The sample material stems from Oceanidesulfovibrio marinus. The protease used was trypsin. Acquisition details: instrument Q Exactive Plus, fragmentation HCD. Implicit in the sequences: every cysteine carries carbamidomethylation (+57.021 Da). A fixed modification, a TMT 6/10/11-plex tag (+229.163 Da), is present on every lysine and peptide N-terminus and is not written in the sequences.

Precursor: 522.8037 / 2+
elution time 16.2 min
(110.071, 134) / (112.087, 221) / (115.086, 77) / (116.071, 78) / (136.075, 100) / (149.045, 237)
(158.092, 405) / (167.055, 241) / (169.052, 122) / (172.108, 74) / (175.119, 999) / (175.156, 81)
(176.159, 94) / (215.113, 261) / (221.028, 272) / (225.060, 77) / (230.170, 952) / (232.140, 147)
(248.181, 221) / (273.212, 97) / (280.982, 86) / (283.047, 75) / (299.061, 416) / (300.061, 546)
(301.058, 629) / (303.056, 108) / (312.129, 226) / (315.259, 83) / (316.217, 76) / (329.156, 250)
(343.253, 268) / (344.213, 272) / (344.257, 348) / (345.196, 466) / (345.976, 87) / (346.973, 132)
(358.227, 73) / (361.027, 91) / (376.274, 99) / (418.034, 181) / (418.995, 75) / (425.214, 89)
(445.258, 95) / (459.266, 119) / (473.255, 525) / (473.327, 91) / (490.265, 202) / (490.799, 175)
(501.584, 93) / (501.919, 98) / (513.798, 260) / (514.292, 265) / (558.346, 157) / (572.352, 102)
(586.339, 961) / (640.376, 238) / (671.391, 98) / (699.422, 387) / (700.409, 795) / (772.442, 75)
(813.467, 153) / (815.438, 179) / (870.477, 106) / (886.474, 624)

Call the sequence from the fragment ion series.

Precursor record: m/z 522.8037 | charge 2+ | neutral mass 1043.593 Da.

y ions, from the C-terminus, starting at water plus a proton (19.018):
y1 175.119: +156.101 = R
y2 232.140: +57.021 = G
y4 459.266: +227.126 = a gap that fits A + R, or L/I + N, or Q + V (order open)
y5 572.352: +113.086 = L/I
y(n) 700.409: +128.057 = a gap that fits Q, or A + G (order open)
Gap from the last y ion to MH+: 344.19 = D with the terminal +229.16

b series from the N-terminal end, starting value H+ (1.007):
b1 345.196: +344.189 = D with the terminal +229.16
b(n) 473.255: +128.059 = a gap that fits Q, or A + G (order open)
b(n) 586.339: +113.084 = L/I
b(n) 699.422: +113.083 = L/I
b(n) 813.467: +114.045 = N
What is left from the last b ion to MH+ less water: 213.12 = a gap that fits G + R, or N + V (order open)

What the steps support is D(128.059 Da)LLNGR; they leave the rest open. I and L are not distinguished.

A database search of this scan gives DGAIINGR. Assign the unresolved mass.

Gap 128.059 -> GA (128.059)
Peptide mass: 1043.593 Da (calculated).

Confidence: almost certain, 99%
Ion assignments: 112.087 = imm R-NH3, 158.092 = y1-NH3, 175.119 = y1, 215.113 = y2-NH3, 230.170 = cleaved tag, 232.140 = y2, 329.156 = y3-NH3, 345.196 = b1, 445.258 = a3, 459.266 = y4, 473.255 = b3, 513.798 = precursor-H2O²⁺, 514.292 = precursor-NH3²⁺, 558.346 = a4, 572.352 = y5, 586.339 = b4, 699.422 = b5, 700.409 = y7, 813.467 = b6